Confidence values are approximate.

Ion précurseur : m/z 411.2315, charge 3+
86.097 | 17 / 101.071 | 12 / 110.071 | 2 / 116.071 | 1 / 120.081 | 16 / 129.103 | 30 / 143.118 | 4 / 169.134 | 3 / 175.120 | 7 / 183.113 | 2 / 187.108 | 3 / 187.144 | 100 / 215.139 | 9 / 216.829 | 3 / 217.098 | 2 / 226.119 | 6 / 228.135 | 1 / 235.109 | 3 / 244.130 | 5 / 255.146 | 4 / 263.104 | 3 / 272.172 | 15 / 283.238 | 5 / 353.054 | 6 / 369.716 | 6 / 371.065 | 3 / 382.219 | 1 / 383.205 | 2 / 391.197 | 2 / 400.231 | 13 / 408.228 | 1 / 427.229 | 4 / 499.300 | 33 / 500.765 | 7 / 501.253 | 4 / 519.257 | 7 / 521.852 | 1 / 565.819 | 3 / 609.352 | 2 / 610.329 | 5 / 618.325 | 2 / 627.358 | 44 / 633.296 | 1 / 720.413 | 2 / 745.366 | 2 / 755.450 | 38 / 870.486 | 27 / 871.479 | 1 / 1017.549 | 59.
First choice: TIFDKQVQPR (0.99)
Elemental formula: C55H90N16O16
Theoretical neutral mass: 1230.6721 Da
Error: +0.5 ppm
Matched intensity: 85%
Cleavages seen: 9 of 9
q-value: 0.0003
Source protein: Low-density lipoprotein receptor-related protein 2 (LRP2, P98164)
Position in protein: 2327-2336
Organism: Homo sapiens
Labelled peaks: 187.144: a2, 1017.549: y8, 627.358: y5, 755.450: y6, 499.300: y4, 870.486: y7, 86.097: L/I immonium, 120.081: F immonium, 272.172: y2, 400.231: y3, 101.071: Q immonium, 215.139: b2, 519.257: FDKQ internal, 175.120: y1, 500.765: y8-NH3²⁺, 369.716: y6-NH3²⁺, 226.119: QP internal, 244.130: DK internal, 610.329: y5-NH3, 427.229: y7-NH3²⁺, 255.146: y2-NH3, 565.819: y9²⁺, 235.109: FD-CO internal, 263.104: FD internal, 391.197: FDK internal, 383.205: y3-NH3, 382.219: y3-H2O, 228.135: QV internal

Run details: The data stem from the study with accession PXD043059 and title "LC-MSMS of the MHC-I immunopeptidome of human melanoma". The sample material stems from Homo sapiens. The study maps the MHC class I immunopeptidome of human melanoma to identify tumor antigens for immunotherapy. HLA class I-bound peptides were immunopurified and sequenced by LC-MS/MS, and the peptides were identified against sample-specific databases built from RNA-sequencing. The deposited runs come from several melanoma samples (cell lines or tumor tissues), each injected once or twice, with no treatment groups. Sample conditions: extract: MHC class I immunoprecipitated peptides. No protease was used to prepare these peptides. Acquired on orbitrap.